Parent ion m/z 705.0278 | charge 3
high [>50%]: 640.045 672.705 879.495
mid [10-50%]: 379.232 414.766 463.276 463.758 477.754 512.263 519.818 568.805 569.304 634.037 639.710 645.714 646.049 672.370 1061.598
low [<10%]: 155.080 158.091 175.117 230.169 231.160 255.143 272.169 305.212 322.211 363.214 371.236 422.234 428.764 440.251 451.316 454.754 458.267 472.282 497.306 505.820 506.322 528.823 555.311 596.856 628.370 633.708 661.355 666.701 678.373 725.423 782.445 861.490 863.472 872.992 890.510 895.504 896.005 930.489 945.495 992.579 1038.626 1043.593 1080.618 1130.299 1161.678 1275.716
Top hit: [+304.2071]-RLS[+79.9663]NVS[+79.9663]LPGPGLSVPR, probability 99%
Elemental formula: C80[13C]7H152N24[15N]2O30P2 | Calculated monoisotopic mass: 2112.0818 Da | Precursor error: -9.6 ppm | Explained intensity: 47%
Peaks accounted for: 158.091 -> y1-17; 175.117 -> y1; 231.160 -> b1(2+); 255.143 -> y2-17; 272.169 -> y2; 305.212 -> whole tag; 322.211 -> b3-98(2+); 363.214 -> y7(2+); 371.236 -> y3; 379.232 -> b4-98(2+); 422.234 -> internal-PGPGL; 428.764 -> b5-98(2+); 440.251 -> y9(2+); 458.267 -> y4; 477.754 -> b5(2+); 512.263 -> b6-98(2+); 568.805 -> b7-98(2+); 569.304 -> b7-98(2+) iso1; 628.370 -> y6; 672.370 -> parent-98(3+); 672.705 -> parent-98(3+) iso1; 725.423 -> y7; 782.445 -> y8; 861.490 -> y9-18; 879.495 -> y9; 992.579 -> y10; 1061.598 -> y11-98

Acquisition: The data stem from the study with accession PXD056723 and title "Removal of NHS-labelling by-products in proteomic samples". The study's record names Homo sapiens and Bos taurus. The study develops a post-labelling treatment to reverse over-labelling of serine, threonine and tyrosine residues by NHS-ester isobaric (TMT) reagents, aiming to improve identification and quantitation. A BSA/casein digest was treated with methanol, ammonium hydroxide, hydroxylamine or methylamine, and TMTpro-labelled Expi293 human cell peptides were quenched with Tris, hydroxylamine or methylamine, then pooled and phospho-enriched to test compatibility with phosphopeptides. Conditions of this sample: strain: Expi293; material: cell line tryptic peptides; treatment: pooled quench conditions; extract: phosphopeptide enriched (Zr IMAC); pooled channels: Tris, hydroxylamine, methylamine quench. The peptides result from digestion with trypsin. Instrument and fragmentation method: Orbitrap Ascend, HCD.